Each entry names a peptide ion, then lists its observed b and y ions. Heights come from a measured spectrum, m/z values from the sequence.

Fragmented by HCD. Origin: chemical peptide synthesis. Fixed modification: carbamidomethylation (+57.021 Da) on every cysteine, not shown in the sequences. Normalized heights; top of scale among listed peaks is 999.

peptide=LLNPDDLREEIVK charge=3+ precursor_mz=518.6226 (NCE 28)
m=147.113;h=40 y1
m=227.175;h=130 b2
m=246.181;h=30 y2
m=341.218;h=30 b3
m=443.771;h=90 y7 2+
m=501.285;h=20 y8 2+
m=558.798;h=20 y9 2+
m=607.325;h=460 y10 2+
m=664.346;h=999 y11 2+
m=720.888;h=220 y12 2+

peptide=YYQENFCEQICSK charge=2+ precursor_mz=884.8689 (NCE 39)
m=147.113;h=200 y1
m=234.145;h=470 y2
m=327.134;h=160 b2
m=394.175;h=999 y3
m=455.193;h=90 b3
m=507.260;h=310 y4
m=635.318;h=100 y5
m=764.361;h=130 y6
m=924.391;h=130 y7
m=1071.460;h=40 y8
m=1185.503;h=20 y9

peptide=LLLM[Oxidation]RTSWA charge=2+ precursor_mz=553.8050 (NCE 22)
m=227.175;h=490 b2
m=276.134;h=210 y2
m=340.259;h=90 b3
m=363.166;h=40 y3
m=416.241;h=30 b7 2+
m=440.721;h=529 y7 2+
m=487.295;h=50 b4
m=497.263;h=150 y8 2+
m=509.281;h=490 b8 2+
m=620.315;h=110 y5
m=643.396;h=50 b5
m=744.444;h=80 b6
m=767.350;h=260 y6
m=831.476;h=390 b7
m=880.435;h=999 y7
m=993.519;h=110 y8

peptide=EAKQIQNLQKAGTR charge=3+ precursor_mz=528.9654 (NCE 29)
m=175.119;h=105 y1
m=266.664;h=105 y5 2+
m=330.693;h=53 y6 2+
m=333.188;h=263 y3
m=387.235;h=105 y7 2+
m=404.225;h=683 y4
m=406.717;h=53 b7 2+
m=444.257;h=210 y8 2+
m=457.241;h=105 b4
m=508.286;h=526 y9 2+
m=532.320;h=683 y5
m=564.828;h=841 y10 2+
m=570.325;h=53 b5
m=628.857;h=999 y11 2+
m=660.379;h=526 y6
m=692.905;h=421 y12 2+
m=773.463;h=53 y7
m=812.426;h=53 b7
m=887.506;h=105 y8

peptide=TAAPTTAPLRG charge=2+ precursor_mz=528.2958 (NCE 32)
m=173.092;h=649 b2
m=244.129;h=160 b3
m=341.182;h=10 b4
m=406.735;h=759 y8 2+
m=442.277;h=350 y4
m=513.314;h=250 y5
m=614.362;h=579 y6
m=715.410;h=519 y7
m=812.462;h=999 y8
m=883.500;h=210 y9
m=954.537;h=10 y10

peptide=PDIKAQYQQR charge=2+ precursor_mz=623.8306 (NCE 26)
m=175.119;h=40 y1
m=213.087;h=270 b2
m=303.178;h=40 y2
m=326.171;h=210 b3
m=431.236;h=50 y3
m=454.266;h=120 b4
m=461.249;h=150 y7 2+
m=517.791;h=999 y8 2+
m=525.303;h=90 b5
m=575.304;h=130 y9 2+
m=594.299;h=120 y4
m=653.362;h=50 b6
m=722.358;h=180 y5
m=793.395;h=450 y6
m=816.425;h=20 b7
m=921.490;h=160 y7
m=944.484;h=10 b8
m=1034.574;h=40 y8
m=1072.542;h=20 b9
m=1149.601;h=10 y9